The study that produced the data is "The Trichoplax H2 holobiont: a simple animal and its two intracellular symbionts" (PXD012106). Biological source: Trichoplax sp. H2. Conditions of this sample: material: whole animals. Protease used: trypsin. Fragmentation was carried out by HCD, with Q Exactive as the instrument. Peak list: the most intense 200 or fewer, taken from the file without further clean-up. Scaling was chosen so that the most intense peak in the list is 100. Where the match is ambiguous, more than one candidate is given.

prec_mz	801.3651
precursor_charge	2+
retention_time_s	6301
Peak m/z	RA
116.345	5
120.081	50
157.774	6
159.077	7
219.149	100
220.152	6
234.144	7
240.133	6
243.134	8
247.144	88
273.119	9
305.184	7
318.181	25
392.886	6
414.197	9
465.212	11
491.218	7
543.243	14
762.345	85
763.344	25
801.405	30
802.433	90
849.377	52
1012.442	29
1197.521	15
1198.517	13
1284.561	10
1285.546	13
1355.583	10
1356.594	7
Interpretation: VFASGQYSPAEC[+57.0215]SAK (confidence 99%)
Elemental formula: C69H104N18O24S
Precursor mass error: -2.2 ppm
Explained intensity: 73%
Cleavages seen: 8 of 14
From protein: Integrin beta (TRIADDRAFT_54882, B3RT93)
Protein positions: 575-589
Annotated peaks: 120.081 = F immonium, 159.077 = internal AS, 219.149 = a2, 220.152 = a2 M+1, 247.144 = b2, 273.119 = internal SGQ, 305.184 = y3, 318.181 = b3, 465.212 = y4, 762.345 = y7, 763.344 = y7 M+1, 849.377 = y8, 1012.442 = y9, 1197.521 = y11, 1198.517 = y11 M+1, 1284.561 = y12, 1355.583 = y13, 1356.594 = y13 M+1